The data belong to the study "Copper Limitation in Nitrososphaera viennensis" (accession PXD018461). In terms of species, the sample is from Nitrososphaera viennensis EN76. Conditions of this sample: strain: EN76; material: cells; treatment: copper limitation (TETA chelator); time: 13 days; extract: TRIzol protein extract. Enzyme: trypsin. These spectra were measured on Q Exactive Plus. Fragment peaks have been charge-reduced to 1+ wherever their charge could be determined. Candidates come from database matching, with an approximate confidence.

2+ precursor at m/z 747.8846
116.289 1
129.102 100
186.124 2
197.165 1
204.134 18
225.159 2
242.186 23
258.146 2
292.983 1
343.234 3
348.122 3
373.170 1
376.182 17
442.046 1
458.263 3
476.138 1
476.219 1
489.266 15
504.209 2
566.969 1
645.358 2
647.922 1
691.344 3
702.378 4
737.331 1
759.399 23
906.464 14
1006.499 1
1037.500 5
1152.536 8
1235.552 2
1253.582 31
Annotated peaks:
204.13	y2
376.18	y4
489.27	y5
645.36	y7
702.38	y8
759.40	y9
906.46	y10
1037.50	y11
1152.54	y12
1253.58	y13
691.34	y14(2+)
242.19	b2
343.23	b3
458.26	b4
1006.50	b10
129.10	y1-H2O
186.12	y2-H2O
225.16	b2-NH3
348.12	internal TDM
476.22	internal KTDM
Ranked matches:
#1 LKTDMFGGGVIGDGK (99%)
PTMs: none | Calculated monoisotopic mass: 1493.7548 Da | Precursor mass error: -0.1 ppm | Explained intensity: 94% | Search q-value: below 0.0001 | Protein: Transcription regulator, TrmB (NVIE_007550, A0A060HHE0) | Taxon: Nitrososphaera viennensis